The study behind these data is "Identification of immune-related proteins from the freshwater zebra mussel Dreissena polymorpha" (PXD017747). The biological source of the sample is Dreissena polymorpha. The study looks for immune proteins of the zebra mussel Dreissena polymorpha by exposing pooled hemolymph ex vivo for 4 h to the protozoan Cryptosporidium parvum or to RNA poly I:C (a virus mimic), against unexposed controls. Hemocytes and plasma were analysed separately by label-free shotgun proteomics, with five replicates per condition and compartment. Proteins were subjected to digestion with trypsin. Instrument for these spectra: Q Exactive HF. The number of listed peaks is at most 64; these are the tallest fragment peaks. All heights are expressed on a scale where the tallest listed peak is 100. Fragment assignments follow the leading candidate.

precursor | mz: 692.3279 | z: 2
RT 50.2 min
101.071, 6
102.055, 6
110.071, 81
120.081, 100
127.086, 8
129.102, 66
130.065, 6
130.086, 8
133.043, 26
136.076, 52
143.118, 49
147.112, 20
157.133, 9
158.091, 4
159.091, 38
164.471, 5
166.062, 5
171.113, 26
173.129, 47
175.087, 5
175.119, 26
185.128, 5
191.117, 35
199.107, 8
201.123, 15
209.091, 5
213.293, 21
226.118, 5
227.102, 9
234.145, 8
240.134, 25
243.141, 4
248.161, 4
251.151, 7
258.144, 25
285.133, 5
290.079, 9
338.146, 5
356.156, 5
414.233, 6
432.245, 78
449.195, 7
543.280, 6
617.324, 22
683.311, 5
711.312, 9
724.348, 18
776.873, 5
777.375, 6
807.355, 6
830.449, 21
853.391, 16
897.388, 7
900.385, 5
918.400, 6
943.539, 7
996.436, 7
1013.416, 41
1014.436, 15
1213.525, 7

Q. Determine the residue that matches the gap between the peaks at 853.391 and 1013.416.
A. A residue mass of 160.031, that of cysteine (C) with carbamidomethylation, matches the observed gap of 160.025.

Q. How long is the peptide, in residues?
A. Peptide length = 12 residues.

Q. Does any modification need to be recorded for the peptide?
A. Yes: carbamidomethylation on C5.

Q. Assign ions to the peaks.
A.
y1 +K 147.112
y2 +T 248.161
y4 +PS 432.245
y6 +YE 724.348
y7 +E 853.391
y8 +C[Carbamidomethyl] 1013.416
y10 +SI 1213.525
b2 +GI 171.113
b3 +S 258.144
y1-H2O 129.102
y1-NH3 130.086
y4-H2O 414.233
y5-H2O 543.280
b3-H2O 240.134
a2 143.118
prec-H2O++ 683.311
immonium E 102.055
immonium C(cam) 133.043
immonium Y 136.076

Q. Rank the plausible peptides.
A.
1. GISIC[Carbamidomethyl]EYEPSTK (near certain)

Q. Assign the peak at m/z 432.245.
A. Identity of m/z 432.245: y4 - the last 4 residues (PSTK), charge 1+.

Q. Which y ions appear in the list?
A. y1, y2, y4, y6, y7, y8 and y10.

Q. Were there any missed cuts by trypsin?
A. No site was missed.

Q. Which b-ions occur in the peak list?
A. b2 and b3.